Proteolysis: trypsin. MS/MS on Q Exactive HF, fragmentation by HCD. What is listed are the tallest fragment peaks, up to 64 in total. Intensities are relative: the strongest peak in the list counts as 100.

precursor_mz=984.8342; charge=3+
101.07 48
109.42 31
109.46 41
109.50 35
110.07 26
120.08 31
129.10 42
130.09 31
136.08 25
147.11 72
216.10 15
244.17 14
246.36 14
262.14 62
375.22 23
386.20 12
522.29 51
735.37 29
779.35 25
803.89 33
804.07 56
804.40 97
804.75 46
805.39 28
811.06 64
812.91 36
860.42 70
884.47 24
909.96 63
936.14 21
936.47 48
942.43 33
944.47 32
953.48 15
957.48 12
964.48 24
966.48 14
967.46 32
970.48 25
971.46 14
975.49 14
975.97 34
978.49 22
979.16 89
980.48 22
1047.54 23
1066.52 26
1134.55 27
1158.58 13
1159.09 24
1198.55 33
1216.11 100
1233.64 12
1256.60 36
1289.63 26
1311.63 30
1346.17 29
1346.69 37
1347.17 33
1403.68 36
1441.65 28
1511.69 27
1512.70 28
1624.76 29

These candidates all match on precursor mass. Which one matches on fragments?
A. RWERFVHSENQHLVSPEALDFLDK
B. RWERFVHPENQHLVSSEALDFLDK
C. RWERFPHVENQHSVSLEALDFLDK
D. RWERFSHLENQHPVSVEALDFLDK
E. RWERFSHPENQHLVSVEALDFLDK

A; RWERFVHSENQHLVSPEALDFLDK.

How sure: 0.99
Annotation:
* 147.11 = y1
* 262.14 = y2
* 375.22 = y3
* 522.29 = y4
* 1047.54 = y9
* 1134.55 = y10
* 1233.64 = y11
* 971.46 = y17++
* 735.37 = b11++
* 803.89 = b12++
* 860.42 = b13++
* 909.96 = b14++
* 953.48 = b15++
* 1066.52 = b17++
* 1158.58 = b19++
* 1216.11 = b20++
* 1289.63 = b21++
* 1346.17 = b22++
* 1403.68 = b23++
* 129.10 = y1-H2O
* 130.09 = y1-NH3
* 804.40 = y7-NH3
* 944.47 = b15-H2O++
* 979.16 = parent-NH3+++
* 101.07 = imm. Q
* 110.07 = imm. H
* 120.08 = imm. F
* 1159.09 = b19++ isotope